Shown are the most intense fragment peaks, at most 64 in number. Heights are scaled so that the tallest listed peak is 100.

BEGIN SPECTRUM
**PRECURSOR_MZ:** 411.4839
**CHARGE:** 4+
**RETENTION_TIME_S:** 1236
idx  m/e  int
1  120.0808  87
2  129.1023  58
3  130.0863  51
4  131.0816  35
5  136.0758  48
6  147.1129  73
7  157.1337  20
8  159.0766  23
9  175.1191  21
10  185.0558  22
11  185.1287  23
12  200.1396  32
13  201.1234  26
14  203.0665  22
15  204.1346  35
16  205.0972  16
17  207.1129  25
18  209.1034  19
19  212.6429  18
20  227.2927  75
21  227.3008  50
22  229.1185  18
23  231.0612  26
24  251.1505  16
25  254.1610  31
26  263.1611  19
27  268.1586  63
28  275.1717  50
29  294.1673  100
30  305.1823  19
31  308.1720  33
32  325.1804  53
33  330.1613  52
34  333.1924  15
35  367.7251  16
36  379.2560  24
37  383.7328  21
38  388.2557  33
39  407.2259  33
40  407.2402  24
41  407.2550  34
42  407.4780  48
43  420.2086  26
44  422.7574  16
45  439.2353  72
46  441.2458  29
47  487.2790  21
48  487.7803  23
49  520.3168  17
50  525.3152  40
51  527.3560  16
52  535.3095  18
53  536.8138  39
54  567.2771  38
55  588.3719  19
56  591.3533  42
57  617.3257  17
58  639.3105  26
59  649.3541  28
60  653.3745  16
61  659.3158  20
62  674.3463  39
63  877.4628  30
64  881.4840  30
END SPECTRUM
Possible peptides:
1. RHIQNIDIQHLAGK [99%]
Mods: none | Calculated mass: 1641.9063 Da | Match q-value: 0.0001 | Protein: Apolipoprotein B-100 (APOB, P04114) | Observed mass: 1641.906 Da | Order not shown by the fragments: R1-H2
Assigned peaks:
129.1023  y1-H2O
130.0863  y1-NH3
147.1129  y1
157.1337  internal LA-CO
185.1287  internal LA
201.1234  internal ID-CO
204.1346  y2
229.1185  internal ID
251.1505  internal HI
263.1611  y5(2+)
268.1586  b4(2+)
275.1717  y3
294.1673  b2
325.1804  b5(2+)
379.2560  a3
383.7328  y7(2+)
388.2557  y4
407.2259  precursor-NH3(4+)
407.2550  b3
407.4780  precursor-NH3(4+) isotope
439.2353  b7(2+)
441.2458  y8(2+)
525.3152  y5
535.3095  b4
649.3541  b5
653.3745  y6
877.4628  b7
881.4840  y8

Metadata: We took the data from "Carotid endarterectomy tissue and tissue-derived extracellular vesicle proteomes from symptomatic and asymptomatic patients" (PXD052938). Source species: Homo sapiens. The digestion used trypsin. Acquisition: HCD on Orbitrap Exploris 480.